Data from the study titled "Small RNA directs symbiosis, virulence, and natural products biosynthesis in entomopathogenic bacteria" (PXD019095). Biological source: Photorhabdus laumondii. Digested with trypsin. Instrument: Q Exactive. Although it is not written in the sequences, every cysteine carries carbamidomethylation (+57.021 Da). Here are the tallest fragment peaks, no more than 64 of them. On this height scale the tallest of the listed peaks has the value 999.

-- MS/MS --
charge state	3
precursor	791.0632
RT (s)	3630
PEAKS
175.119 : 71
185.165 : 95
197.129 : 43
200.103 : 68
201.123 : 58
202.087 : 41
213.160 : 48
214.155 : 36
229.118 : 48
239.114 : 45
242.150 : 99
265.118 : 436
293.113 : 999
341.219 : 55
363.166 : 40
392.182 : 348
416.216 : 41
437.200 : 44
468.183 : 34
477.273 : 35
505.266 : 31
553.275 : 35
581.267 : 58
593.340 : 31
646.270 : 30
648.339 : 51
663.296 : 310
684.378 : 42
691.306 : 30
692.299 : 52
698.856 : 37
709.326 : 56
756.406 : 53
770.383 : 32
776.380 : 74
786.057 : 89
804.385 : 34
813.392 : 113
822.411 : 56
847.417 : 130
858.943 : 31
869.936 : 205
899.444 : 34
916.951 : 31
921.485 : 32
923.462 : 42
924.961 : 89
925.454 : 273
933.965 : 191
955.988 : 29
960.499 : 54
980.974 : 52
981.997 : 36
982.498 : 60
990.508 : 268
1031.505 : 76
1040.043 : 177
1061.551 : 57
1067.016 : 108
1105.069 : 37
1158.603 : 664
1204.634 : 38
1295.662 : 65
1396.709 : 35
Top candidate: YEVIQLNDTHPTIAIPEMMR
Match confidence: very high
Could also be: n/a
Matched intensity: 81%
Backbone bonds with an ion: 15 of 19
Protein: Alpha-1,4 glucan phosphorylase (malP, A0A6L9JPW3)
Protein's organism: Photorhabdus laumondii
Measured neutral mass: 2370.168 Da
Labelled peaks: 175.12 [y1], 185.17 [int. VI-CO], 201.12 [int. EV-CO], 213.16 [int. VI], 214.16 [int. IQ-CO], 229.12 [int. EV], 239.11 [int. TH], 242.15 [int. IQ], 265.12 [a2], 293.11 [b2], 341.22 [int. VIQ], 392.18 [b3], 437.20 [y3], 468.18 [int. NDTH], 477.27 [a4], 505.27 [b4], 646.27 [y5-NH3], 648.34 [y11(2+)], 663.30 [y5], 698.86 [y12(2+)], 776.38 [y6], 804.39 [y14-H2O(2+)], 813.39 [y14(2+)], 847.42 [y7], 869.94 [y15(2+)], 924.96 [y16-H2O(2+)], 925.45 [y16-NH3(2+)], 933.97 [y16(2+)], 960.50 [y8], 982.00 [y17-NH3(2+)], 982.50 [y17-NH3(2+) iso1], 990.51 [y17(2+)], 1040.04 [y18(2+)], 1061.55 [y9], 1158.60 [y10], 1295.66 [y11], 1396.71 [y12]